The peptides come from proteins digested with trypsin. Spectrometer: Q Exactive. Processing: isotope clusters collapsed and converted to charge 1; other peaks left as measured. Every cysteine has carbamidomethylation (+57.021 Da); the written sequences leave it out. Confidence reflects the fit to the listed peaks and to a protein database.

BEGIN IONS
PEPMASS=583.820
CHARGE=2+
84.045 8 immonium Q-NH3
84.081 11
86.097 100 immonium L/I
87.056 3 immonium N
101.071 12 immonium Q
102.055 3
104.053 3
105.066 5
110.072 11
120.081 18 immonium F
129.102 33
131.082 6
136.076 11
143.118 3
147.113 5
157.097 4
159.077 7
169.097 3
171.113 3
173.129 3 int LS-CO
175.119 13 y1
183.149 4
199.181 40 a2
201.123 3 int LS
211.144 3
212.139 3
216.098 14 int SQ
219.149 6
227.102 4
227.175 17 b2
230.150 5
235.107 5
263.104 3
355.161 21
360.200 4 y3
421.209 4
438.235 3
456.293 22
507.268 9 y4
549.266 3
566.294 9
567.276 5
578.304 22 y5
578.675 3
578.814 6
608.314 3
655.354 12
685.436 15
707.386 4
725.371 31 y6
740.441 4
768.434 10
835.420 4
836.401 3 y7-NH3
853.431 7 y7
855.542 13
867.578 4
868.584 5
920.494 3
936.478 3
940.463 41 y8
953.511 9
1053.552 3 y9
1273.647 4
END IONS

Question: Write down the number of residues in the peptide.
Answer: The peptide has 10 residues.

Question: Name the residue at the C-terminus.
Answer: The residue is arginine (R).

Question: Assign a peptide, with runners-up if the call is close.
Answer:
#1 LLSQFAFNAR	0.99

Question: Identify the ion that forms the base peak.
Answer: Ion immonium L/I is the peak at m/z 86.097: the immonium ion of leucine or isoleucine.

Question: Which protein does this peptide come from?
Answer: E1 ubiquitin-activating enzyme (NEMVEDRAFT_v1g129964, A7SSG6), residues 333 to 342.

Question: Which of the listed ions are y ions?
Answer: y1, y3, y4, y5, y6, y7, y8 and y9.

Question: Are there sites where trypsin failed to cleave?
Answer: Count: 0.